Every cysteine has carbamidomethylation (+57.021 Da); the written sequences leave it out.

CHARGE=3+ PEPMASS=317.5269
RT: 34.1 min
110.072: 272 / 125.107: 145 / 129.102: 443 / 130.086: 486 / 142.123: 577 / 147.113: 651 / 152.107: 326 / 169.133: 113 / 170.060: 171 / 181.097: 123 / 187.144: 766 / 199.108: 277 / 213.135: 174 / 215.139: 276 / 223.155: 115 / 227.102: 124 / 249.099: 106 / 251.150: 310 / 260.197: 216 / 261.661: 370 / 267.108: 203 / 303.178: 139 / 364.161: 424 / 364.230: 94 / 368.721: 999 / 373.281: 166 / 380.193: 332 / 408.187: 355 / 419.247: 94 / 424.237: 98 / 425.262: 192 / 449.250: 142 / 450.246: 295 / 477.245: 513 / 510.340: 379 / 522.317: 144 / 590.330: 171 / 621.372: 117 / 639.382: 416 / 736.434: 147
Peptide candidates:
1. LTPEHLIK, probability 99%
Formula: C44H75N11O12 | Calculated monoisotopic mass: 949.5597 Da | Precursor error: -0.8 ppm | Bonds covered: 7 of 7 | From protein: E1A-binding protein p400 (EP400, Q96L91) | Organism: Homo sapiens | Residues whose order the peaks leave open: none
Annotation: 368.721 (y6++), 187.144 (y3++), 147.113 (y1), 477.245 (internal PEHL), 130.086 (y1-NH3), 129.102 (y1-H2O), 364.161 (internal PEH), 639.382 (y5), 510.340 (y4), 380.193 (internal EHL), 251.150 (internal HL), 199.108 (internal TP), 215.139 (b2), 110.072 (imm. H), 260.197 (y2), 267.108 (internal EH), 590.330 (internal PEHLI), 373.281 (y3), 736.434 (y6), 227.102 (internal PE), 181.097 (internal TP-H2O), 621.372 (y5-H2O), 223.155 (internal HL-CO), 249.099 (internal EH-H2O), 419.247 (y7++)

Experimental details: Organism(s): Homo sapiens. The proteins underwent trypsin digestion. Fragmented by HCD.